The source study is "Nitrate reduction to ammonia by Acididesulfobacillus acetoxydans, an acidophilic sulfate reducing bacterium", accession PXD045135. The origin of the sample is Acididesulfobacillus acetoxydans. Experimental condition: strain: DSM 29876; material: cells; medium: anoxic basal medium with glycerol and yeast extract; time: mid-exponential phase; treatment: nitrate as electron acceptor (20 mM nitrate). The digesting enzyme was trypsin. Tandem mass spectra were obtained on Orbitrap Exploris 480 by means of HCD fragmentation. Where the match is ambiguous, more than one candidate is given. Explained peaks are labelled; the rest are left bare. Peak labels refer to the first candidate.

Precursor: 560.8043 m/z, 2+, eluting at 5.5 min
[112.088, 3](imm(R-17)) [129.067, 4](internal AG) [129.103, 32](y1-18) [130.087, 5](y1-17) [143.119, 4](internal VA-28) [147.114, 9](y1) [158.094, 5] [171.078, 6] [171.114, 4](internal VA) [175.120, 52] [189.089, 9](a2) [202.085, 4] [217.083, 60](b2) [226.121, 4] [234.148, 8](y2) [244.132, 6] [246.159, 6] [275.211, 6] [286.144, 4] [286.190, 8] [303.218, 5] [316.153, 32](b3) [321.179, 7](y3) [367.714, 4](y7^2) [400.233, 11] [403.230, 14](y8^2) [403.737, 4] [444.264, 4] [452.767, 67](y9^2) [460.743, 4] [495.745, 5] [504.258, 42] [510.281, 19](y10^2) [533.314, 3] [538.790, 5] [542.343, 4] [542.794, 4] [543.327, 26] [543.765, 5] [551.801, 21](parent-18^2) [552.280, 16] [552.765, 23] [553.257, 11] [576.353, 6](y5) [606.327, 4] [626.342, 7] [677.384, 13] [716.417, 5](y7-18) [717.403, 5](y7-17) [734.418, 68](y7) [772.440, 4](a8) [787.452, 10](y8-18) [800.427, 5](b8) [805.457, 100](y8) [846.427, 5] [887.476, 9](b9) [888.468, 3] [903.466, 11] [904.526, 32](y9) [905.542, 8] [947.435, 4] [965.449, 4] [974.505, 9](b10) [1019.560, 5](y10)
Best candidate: TDVAGTRVSSK - very strong, 99%
PTMs: none
Molecular formula: C45H81N15O18
Calculated monoisotopic mass: 1119.5884 Da
Precursor error: +5.0 ppm
Backbone bonds with an ion: 8 of 10
Source protein: Hdr-like menaquinol oxidoreductase iron-sulfur subunit 1 (DEACI_0675, A0A8S0XAK9)
Location: 40-50
Organism: Acididesulfobacillus acetoxydans
Order not fixed by the main ion series: G5-T6, R7-V8